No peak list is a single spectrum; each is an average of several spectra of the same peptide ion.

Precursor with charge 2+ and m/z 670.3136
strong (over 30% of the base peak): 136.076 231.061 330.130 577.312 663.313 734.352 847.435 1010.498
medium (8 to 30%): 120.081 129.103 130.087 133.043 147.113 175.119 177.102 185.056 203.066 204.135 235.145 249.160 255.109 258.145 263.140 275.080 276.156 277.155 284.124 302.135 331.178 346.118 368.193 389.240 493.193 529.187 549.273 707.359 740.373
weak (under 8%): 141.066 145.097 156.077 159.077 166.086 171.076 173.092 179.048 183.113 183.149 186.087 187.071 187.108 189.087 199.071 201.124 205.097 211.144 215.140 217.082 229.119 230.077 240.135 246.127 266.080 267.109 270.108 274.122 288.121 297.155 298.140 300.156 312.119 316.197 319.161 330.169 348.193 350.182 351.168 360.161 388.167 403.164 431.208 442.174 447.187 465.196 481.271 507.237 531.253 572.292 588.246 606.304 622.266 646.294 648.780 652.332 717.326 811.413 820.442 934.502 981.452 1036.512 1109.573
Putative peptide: DDVYIANC(+57.02)IEK (confident)
Modified residues: carbamidomethylation on C8
Molecular formula: C57H90N14O21S
Explained intensity: 65%
Backbone bonds with an ion: 9 of 10
Order taken from the database: none
Assignments: 129.103 (y1-H2O) | 130.087 (y1-NH3) | 133.043 (imm C(cam)) | 136.076 (imm Y) | 147.113 (y1) | 186.087 (AN internal) | 203.066 (a2) | 231.061 (b2) | 235.145 (VY-CO internal) | 246.127 (C(+57.02)I-CO internal) | 249.160 (YI-CO internal) | 258.145 (y2-H2O) | 263.140 (VY internal) | 274.122 (C(+57.02)I internal) | 275.080 (NC(+57.02) internal) | 276.156 (y2) | 277.155 (YI internal) | 302.135 (a3) | 312.119 (b3-H2O) | 330.130 (b3) | 346.118 (ANC(+57.02) internal) | 348.193 (YIA internal) | 388.167 (NC(+57.02)I internal) | 389.240 (y3) | 403.164 (C(+57.02)IE internal) | 465.196 (a4) | 493.193 (b4) | 531.253 (y4-H2O) | 549.273 (y4) | 646.294 (y5-NH3) | 663.313 (y5) | 717.326 (y6-NH3) | 734.352 (y6) | 847.435 (y7) | 1010.498 (y8) | 1109.573 (y9)

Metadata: Source organism: Escherichia coli. Which fragmentation method? HCD.